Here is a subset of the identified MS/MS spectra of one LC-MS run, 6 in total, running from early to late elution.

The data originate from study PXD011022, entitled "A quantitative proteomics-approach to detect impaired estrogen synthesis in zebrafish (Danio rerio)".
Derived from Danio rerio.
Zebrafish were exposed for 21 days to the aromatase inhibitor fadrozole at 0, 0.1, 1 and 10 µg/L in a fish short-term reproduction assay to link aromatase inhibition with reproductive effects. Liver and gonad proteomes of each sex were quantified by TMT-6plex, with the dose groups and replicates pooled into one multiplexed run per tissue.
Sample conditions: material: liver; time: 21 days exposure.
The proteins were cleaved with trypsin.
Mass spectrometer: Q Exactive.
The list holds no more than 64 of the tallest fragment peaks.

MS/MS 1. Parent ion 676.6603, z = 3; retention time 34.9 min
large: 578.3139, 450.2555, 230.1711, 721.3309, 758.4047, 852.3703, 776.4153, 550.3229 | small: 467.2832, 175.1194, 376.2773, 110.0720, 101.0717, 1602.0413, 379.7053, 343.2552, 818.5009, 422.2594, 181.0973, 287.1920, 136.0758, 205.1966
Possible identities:
1) [TMT6plex]-GYQPTLATDMGTMQER | 90%
Monoisotopic mass: 2026.9655 Da; Species: Danio rerio; Observed mass: 2026.959 Da; Termini: one end was not made by the enzyme
What each peak is: imm. Q 101.0717, imm. Y 136.0758, y1 175.1194, cleaved tag 230.1711, b1 287.1920, a2 422.2594, b2 450.2555, a3 550.3229, b3 578.3139, y6 721.3309, b5-H2O 758.4047, b5 776.4153, y7 852.3703

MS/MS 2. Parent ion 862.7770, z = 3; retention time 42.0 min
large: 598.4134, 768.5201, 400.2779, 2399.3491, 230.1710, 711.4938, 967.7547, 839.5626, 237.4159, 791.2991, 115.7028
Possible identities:
1) [TMT6plex]-GLVVLGAPC[Carbamidomethyl]NQFGHQENC[Carbamidomethyl]K[TMT6plex] | 90%
Monoisotopic mass: 2585.3248 Da; Species: Danio rerio; Observed mass: 2585.309 Da; Termini: one end was not made by the enzyme
What each peak is: cleaved tag 230.1710, b2 400.2779, b4 598.4134, b5 711.4938, b6 768.5201, b7 839.5626

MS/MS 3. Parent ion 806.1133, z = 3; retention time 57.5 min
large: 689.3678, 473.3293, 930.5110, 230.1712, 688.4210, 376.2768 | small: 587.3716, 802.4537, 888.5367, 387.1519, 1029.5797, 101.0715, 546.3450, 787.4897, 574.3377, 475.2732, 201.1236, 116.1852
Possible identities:
1) [TMT6plex]-TGSVDIQVVGDDLTVTNPK[TMT6plex] | 99%
Monoisotopic mass: 2415.3263 Da; Species: Danio rerio; Observed mass: 2415.318 Da; Termini: one end was not made by the enzyme
What each peak is: imm. Q 101.0715, int TV 201.1236, cleaved tag 230.1712, y1 376.2768, int VGDD 387.1519, y2 473.3293, b3 475.2732, a4 546.3450, b4 574.3377, y3 587.3716, y4 688.4210, b5 689.3678, y5 787.4897, b6 802.4537, y6 888.5367, b7 930.5110, b8 1029.5797

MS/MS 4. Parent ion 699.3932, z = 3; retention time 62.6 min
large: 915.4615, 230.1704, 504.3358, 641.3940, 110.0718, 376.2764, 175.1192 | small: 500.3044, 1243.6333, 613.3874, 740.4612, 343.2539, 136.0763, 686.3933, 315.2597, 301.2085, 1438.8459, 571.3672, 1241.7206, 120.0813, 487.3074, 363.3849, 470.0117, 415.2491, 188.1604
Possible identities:
1) [TMT6plex]-ILDDGGDLTNLVHQK[TMT6plex] | 99%
Monoisotopic mass: 2095.1679 Da; Species: Danio rerio; Observed mass: 2095.158 Da; Termini: one end was not made by the enzyme
What each peak is: imm. H 110.0718, cleaved tag 230.1704, a1 315.2597, b1 343.2539, y1 376.2764, y2-NH3 487.3074, y2 504.3358, b3 571.3672, y3 641.3940, b4 686.3933, y4 740.4612, b7 915.4615, b10 1243.6333

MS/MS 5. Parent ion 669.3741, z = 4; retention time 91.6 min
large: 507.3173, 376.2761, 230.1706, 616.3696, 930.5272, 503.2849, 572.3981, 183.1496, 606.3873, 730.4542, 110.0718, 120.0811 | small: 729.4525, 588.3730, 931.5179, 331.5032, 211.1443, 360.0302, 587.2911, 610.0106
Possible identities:
1) [TMT6plex]-IC[Carbamidomethyl]IISNPVNSTIPITSEVMK[TMT6plex] | 90%
Monoisotopic mass: 2673.4851 Da; Species: Danio rerio; Observed mass: 2673.467 Da; Termini: one end was not made by the enzyme
What each peak is: int IP-CO 183.1496, int IP 211.1443, cleaved tag 230.1706, y1 376.2761, b2 503.2849, y2 507.3173, a3 588.3730, y3 606.3873, b3 616.3696, b4 729.4525, b6 930.5272

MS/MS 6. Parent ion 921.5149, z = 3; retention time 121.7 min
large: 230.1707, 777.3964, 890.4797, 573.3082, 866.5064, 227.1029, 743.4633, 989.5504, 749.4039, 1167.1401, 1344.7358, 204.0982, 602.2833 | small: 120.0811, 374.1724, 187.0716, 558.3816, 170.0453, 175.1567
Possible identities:
1) [TMT6plex]-DLDGFLVGGASLK[TMT6plex]PEFIDIINA | 90%
Monoisotopic mass: 2761.5308 Da; Species: Danio rerio; Observed mass: 2761.523 Da; Termini: one end was not made by the enzyme
What each peak is: imm. F 120.0811, y2-NH3 187.0716, y2 204.0982, int PE 227.1029, cleaved tag 230.1707, int PEF 374.1724, int SLK[TMT6plex] 558.3816, b3 573.3082, int PEFID 602.2833, a5 749.4039, b5 777.3964, b13++ 866.5064, b6 890.4797, b7 989.5504, b18++ 1167.1401